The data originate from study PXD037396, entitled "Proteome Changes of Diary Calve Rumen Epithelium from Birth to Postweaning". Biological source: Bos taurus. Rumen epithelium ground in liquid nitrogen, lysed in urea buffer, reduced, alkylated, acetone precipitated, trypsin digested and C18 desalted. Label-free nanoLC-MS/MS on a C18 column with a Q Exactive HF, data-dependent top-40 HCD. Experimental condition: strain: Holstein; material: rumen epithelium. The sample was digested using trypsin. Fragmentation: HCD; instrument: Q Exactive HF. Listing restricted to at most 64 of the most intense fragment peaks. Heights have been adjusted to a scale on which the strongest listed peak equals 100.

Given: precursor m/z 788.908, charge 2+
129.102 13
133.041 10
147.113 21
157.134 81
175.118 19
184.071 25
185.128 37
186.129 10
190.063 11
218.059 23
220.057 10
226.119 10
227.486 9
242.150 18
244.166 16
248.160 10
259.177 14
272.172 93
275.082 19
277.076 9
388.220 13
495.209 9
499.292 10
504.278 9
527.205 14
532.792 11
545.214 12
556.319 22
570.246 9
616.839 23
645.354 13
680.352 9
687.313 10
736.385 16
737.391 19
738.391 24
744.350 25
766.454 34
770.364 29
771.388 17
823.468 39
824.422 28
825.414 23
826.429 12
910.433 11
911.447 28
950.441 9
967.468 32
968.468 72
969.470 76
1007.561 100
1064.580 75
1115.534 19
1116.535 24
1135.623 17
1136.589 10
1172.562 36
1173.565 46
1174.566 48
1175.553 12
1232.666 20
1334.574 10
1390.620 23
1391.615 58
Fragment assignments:
175.118: y1+
226.119: internal GPA
499.292: y5+
504.278: y11++
532.792: y12++
556.319: y6+
570.246: b7+
616.839: y14++
645.354: y15++
766.454: y8+
823.468: y9+
1007.561: y11+
1064.580: y12+
1135.623: y13+
1175.553: b14+
1232.666: y14+
First choice: GETGPAGP[Oxidation]AGPIGPVGAR
Probability correct: 75%
Observed mass: 1575.801 Da